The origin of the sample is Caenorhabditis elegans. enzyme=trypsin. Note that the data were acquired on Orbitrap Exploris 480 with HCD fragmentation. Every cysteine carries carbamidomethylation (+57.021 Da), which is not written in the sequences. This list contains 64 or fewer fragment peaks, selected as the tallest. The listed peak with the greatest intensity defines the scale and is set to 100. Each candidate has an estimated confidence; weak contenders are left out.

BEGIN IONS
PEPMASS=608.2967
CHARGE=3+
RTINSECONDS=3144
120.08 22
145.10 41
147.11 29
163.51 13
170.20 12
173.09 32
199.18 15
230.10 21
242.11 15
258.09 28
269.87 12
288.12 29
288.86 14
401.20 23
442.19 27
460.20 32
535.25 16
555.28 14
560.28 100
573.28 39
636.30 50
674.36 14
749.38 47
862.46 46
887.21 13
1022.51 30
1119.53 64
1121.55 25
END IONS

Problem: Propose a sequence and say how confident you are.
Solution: TASAEIMPCLLTCVEK - very high

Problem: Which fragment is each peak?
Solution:
* 147.11 = y1
* 535.25 = y4
* 636.30 = y5
* 749.38 = y6
* 862.46 = y7
* 1022.51 = y8
* 1119.53 = y9
* 560.28 = y9 2+
* 173.09 = b2
* 460.20 = b5
* 573.28 = b6
* 242.11 = b3-H2O
* 442.19 = b5-H2O
* 555.28 = b6-H2O
* 145.10 = a2
* 230.10 = internal PC-CO
* 258.09 = internal PC
* 288.12 = internal SAE
* 401.20 = internal SAEI

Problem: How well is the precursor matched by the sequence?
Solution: Computed m/z 608.2964, giving +0.4 ppm error.

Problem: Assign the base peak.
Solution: The m/z 560.28 peak is y9 2+, meaning the last 9 residues (PCLLTCVEK), charge 2+.

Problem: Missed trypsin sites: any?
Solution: No missed sites.